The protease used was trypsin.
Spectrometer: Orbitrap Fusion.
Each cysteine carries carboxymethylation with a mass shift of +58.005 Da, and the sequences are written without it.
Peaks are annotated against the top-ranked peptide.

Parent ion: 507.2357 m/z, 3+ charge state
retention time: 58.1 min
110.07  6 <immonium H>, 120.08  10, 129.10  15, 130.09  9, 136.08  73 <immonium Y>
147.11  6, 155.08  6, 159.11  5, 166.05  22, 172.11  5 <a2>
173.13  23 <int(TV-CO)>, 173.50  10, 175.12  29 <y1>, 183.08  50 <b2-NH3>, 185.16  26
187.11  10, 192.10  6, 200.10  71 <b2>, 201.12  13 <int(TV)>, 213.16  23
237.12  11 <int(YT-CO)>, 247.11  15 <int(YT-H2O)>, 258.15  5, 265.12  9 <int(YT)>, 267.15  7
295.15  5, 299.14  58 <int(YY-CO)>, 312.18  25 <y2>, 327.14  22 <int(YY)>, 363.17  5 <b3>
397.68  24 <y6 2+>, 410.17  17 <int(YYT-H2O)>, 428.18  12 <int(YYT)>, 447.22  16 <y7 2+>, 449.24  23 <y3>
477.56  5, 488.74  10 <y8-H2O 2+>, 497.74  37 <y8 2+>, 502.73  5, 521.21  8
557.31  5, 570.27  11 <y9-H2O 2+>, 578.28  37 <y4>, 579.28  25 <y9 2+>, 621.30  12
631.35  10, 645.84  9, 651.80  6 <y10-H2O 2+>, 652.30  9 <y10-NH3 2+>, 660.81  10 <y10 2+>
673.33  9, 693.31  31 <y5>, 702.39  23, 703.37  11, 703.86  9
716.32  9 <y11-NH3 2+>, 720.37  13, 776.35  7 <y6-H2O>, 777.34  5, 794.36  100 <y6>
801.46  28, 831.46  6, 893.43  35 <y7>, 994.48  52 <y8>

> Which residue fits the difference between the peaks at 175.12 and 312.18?
The two peaks differ by 137.06; this matches histidine (H), residue mass 137.06.

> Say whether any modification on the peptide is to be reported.
The answer is no.

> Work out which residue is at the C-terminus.
R = arginine.

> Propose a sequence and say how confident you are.
AQYYTVTDEHHR (prob. 99%)

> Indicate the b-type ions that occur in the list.
b2 and b3.

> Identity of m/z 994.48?
m/z 994.48 corresponds to y8, i.e. the last 8 residues (TVTDEHHR), charge 1+.